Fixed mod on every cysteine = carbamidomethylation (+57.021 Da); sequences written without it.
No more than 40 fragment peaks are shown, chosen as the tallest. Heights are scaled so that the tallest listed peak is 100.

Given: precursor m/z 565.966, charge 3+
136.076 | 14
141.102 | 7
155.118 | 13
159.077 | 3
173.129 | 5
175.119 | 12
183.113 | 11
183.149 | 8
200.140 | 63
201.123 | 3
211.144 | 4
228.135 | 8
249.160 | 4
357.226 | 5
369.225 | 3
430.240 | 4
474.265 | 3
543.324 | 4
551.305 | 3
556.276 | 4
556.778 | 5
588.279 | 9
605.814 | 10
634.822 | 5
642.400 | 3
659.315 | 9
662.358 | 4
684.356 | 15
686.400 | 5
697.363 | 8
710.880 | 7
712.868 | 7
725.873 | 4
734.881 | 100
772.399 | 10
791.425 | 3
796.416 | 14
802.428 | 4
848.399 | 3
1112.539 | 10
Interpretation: NITVRPQDLASYYR (99%)
PTMs: none
Formula: C75H118N22O23
Explained intensity: 71%
Cleavages seen: 9 of 13
Protein's organism: Frankia alni
Observed mass: 1694.876 Da
Order not fixed by the main ion series: P6-D8, S11-Y13
Identified fragments:
| m/z | ion |
|---|---|
| 175.119 | y1 |
| 588.279 | y4 |
| 659.315 | y5 |
| 772.399 | y6 |
| 1112.539 | y9 |
| 556.778 | y9++ |
| 634.822 | y10++ |
| 684.356 | y11++ |
| 734.881 | y12++ |
| 791.425 | y13++ |
| 228.135 | b2 |
| 725.873 | y12-H2O++ |
| 200.140 | a2 |
| 159.077 | AS internal |
| 173.129 | TV-CO internal |
| 183.113 | TV-H2O internal |
| 201.123 | TV internal |
| 357.226 | TVR internal |
| 136.076 | immonium Y |

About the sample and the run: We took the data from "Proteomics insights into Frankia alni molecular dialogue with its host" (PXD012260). Material from Frankia alni ACN14a was analysed. Proteins briefly run into SDS-PAGE, excised as a single band, trypsin-digested; peptides analysed by nanoLC-MS/MS on a Q Exactive HF. Conditions of this sample: strain: ACN14a. The enzyme used for digestion was trypsin.